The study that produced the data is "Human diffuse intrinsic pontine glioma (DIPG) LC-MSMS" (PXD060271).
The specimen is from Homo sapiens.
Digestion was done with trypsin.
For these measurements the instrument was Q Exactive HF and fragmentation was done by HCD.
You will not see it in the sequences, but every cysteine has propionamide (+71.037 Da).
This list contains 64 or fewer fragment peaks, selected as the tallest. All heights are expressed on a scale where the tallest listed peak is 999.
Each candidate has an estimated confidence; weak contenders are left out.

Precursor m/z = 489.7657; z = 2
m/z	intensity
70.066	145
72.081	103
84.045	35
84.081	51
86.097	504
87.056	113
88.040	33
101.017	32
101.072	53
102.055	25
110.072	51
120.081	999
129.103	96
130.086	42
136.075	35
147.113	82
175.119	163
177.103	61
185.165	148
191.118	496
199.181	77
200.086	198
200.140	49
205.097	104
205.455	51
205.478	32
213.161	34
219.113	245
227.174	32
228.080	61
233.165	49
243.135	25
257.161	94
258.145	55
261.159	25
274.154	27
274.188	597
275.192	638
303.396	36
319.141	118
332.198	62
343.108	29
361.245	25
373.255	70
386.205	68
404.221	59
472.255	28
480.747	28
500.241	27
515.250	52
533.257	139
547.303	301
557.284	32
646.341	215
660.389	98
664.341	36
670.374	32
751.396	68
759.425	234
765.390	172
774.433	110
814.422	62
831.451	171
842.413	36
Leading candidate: FGNICVVR (0.99)
Modifications: only the fixed ones
Calculated monoisotopic mass: 977.5117 Da
Precursor error: +5.3 ppm
Matched intensity: 46%
Bond coverage: 7 of 7
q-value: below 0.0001
Protein's organism: Homo sapiens
Stretches of unproven order: none
Fragment ions:
70.066	145	?
72.081	103	Imm-V
84.045	35	?
84.081	51	?
86.097	504	Imm-L/I
87.056	113	Imm-N
88.040	33	?
101.017	32	?
101.072	53	?
102.055	25	?
110.072	51	?
120.081	999	Imm-F
129.103	96	?
130.086	42	?
136.075	35	?
147.113	82	?
175.119	163	y(1)
177.103	61	a(2)
185.165	148	?
191.118	496	?
199.181	77	?
200.086	198	?
200.140	49	?
205.097	104	b(2)
205.455	51	?
205.478	32	?
213.161	34	?
219.113	245	?
227.174	32	?
228.080	61	?
233.165	49	?
243.135	25	?
257.161	94	y(2)-NH3
258.145	55	?
261.159	25	?
274.154	27	y(4)++
274.188	597	y(2)
275.192	638	?
303.396	36	?
319.141	118	b(3)
332.198	62	?
343.108	29	?
361.245	25	?
373.255	70	y(3)
386.205	68	?
404.221	59	?
472.255	28	?
480.747	28	?
500.241	27	?
515.250	52	?
533.257	139	?
547.303	301	y(4)
557.284	32	?
646.341	215	?
660.389	98	y(5)
664.341	36	?
670.374	32	?
751.396	68	?
759.425	234	?
765.390	172	?
774.433	110	y(6)
814.422	62	y(7)-NH3
831.451	171	y(7)
842.413	36	?